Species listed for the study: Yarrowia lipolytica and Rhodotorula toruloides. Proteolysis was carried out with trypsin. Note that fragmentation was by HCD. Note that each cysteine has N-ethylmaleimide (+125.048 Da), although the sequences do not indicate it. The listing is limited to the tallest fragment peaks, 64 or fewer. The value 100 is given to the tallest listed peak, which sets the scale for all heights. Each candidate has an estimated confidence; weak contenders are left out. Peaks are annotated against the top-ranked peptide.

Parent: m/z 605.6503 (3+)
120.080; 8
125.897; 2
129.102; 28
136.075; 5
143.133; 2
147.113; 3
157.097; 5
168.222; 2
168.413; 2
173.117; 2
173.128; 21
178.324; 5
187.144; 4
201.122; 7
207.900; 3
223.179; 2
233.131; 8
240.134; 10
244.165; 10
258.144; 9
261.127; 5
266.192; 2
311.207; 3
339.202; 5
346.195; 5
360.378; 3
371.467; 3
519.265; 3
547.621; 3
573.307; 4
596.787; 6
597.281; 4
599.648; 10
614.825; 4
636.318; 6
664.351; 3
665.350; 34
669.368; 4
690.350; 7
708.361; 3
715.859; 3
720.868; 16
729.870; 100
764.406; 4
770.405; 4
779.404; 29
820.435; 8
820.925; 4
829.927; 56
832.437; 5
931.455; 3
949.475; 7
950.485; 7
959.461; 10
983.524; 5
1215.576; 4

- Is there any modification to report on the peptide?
  Modifications to report: none.

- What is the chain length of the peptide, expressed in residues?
  It contains 17 residues.

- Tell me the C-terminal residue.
  K, lysine.

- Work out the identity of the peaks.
  147.113 y1, 244.165 y2, 690.350 y6, 959.461 y9, 614.825 y11^2, 665.350 y12^2, 729.870 y13^2, 779.404 y14^2, 829.927 y15^2, 157.097 b2, 258.144 b3, 720.868 y13-H2O^2, 770.405 y14-H2O^2, 820.925 y15-H2O^2, 240.134 b3-H2O, 339.202 b4-H2O, 129.102 a2, 599.648 precursor-H2O^3, 173.128 int VT-CO, 201.122 int VT, 120.080 immonium F

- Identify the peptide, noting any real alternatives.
  GVTVETIRPGDGQNFPK
Conf.: very high, 99%

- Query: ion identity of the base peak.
  You are looking at y13^2 at m/z 729.870, which corresponds to the last 13 residues (ETIRPGDGQNFPK), charge 2+.